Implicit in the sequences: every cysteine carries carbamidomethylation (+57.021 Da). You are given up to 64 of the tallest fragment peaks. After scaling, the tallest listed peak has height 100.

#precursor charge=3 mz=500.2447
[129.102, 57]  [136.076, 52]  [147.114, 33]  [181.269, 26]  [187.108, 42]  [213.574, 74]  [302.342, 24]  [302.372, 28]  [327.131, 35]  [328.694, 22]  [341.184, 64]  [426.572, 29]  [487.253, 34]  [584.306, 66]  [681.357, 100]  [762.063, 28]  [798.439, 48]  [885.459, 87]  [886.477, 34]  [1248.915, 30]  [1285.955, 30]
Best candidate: GTPNDAYVPPPENK
Reliability: 0.90
Elemental formula: C66H99N17O23; Mass error: +1.5 ppm; Intensity explained: 47%; Source protein: Succinate dehydrogenase [ubiquinone] cytochrome b small subunit, mitochondrial (SDH4, P37298); Location: 49-62; Protein's organism: Saccharomyces cerevisiae; Neutral mass: 1497.712 Da; Residues the ladder does not order: G1-V8, P11-N13
Marked peaks: 147.114 is y1, 487.253 is y4, 584.306 is y5, 681.357 is y6, 341.184 is y6(2+), 129.102 is y1-H2O, 327.131 is internal PND, 136.076 is Y immonium

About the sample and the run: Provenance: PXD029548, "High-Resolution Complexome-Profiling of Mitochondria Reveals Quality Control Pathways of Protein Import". Sampled organism(s): Saccharomyces cerevisiae. Mitochondria (1 mg) isolated by differential centrifugation, solubilised in 1% digitonin, separated by blue native gradient PAGE, cryo-sliced (300 µm); slices digested and analysed by LC-MS/MS on an Orbitrap Exploris 480. Recorded for this sample: material: isolated mitochondria; extract: digitonin-solubilised protein complexes, blue native gel slice; fraction: gel slice 113. The peptides come from proteins digested with trypsin. The mass spectrometer used for acquisition was Orbitrap Exploris 480.